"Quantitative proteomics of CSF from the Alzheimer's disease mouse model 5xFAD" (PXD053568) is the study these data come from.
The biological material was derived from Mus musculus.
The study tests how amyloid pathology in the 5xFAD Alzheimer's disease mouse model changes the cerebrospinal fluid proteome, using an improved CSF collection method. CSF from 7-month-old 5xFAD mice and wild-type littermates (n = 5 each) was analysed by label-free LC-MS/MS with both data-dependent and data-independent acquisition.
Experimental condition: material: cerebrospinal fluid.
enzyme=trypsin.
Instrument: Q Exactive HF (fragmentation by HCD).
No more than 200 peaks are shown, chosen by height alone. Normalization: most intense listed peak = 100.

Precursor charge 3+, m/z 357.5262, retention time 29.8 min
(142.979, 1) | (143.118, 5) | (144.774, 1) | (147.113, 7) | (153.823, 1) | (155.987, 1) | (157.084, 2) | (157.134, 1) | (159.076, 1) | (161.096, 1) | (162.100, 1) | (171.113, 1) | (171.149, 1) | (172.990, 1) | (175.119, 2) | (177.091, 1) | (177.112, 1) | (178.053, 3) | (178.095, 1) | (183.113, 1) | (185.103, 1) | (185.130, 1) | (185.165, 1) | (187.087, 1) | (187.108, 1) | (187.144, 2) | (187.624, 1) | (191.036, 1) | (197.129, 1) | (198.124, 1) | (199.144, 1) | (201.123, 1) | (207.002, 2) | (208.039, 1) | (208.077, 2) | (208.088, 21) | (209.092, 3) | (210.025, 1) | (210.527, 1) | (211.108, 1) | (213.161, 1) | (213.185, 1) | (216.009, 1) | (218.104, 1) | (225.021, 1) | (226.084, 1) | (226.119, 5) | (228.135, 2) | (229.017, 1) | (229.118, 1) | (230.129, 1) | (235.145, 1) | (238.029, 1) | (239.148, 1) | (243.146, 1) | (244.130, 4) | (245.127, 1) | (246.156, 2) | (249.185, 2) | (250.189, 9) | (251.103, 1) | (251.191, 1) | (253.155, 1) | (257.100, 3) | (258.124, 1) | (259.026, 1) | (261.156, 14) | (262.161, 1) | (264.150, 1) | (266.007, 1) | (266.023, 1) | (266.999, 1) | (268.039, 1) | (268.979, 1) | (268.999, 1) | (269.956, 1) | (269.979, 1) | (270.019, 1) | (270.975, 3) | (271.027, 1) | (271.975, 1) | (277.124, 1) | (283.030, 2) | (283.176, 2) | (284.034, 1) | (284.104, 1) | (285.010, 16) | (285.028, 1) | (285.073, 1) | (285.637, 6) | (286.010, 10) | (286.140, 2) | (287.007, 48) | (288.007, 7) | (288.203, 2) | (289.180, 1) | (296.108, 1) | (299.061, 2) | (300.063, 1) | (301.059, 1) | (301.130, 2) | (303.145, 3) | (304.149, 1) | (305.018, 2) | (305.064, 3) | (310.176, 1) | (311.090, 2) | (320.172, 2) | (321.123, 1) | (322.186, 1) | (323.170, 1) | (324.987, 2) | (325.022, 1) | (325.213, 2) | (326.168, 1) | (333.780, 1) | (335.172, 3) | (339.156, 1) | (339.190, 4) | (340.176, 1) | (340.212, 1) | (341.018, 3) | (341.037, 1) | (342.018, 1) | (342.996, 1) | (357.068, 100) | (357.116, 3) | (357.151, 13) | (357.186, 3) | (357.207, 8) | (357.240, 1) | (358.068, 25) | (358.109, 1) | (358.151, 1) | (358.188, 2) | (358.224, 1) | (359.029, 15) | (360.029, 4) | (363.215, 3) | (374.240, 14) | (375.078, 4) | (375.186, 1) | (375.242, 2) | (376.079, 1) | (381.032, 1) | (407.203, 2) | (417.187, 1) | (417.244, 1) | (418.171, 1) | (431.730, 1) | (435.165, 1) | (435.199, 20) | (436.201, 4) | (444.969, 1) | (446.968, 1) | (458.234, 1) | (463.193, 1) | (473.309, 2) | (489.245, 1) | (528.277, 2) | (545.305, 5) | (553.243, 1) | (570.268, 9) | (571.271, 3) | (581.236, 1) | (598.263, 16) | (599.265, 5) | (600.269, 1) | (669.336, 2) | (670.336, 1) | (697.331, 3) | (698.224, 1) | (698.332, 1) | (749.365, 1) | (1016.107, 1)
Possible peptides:
1) YRDYVINK	very strong, 99%
Modifications: none | Theoretical neutral mass: 1069.5556 Da | Precursor mass error: +1.1 ppm | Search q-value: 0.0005 | Protein match: Plasma kallikrein (Klkb1, P26262) | Position in protein: 552-559 | Organism: Mus musculus | Precursor neutral mass: 1069.557 Da | Order taken from the database: Y1-R2
Peaks accounted for: 147.113 [y1]; 261.156 [y2]; 374.240 [y3]; 187.624 [y3^2]; 473.309 [y4]; 320.172 [b2]; 435.199 [b3]; 218.104 [b3^2]; 598.263 [b4]; 697.331 [b5]; 243.146 [y2-H2O]; 244.130 [y2-NH3]; 310.176 [y5-NH3^2]; 303.145 [b2-NH3]; 417.187 [b3-H2O]; 418.171 [b3-NH3]; 581.236 [b4-NH3]; 407.203 [a3]; 570.268 [a4]; 669.336 [a5]; 262.161 [y2 13C]; 304.149 [b2-NH3 13C]; 375.242 [y3 13C]; 436.201 [b3 13C]; 571.271 [a4 13C]; 599.265 [b4 13C]; 600.269 [b4 13C2]; 670.336 [a5 13C]; 698.332 [b5 13C]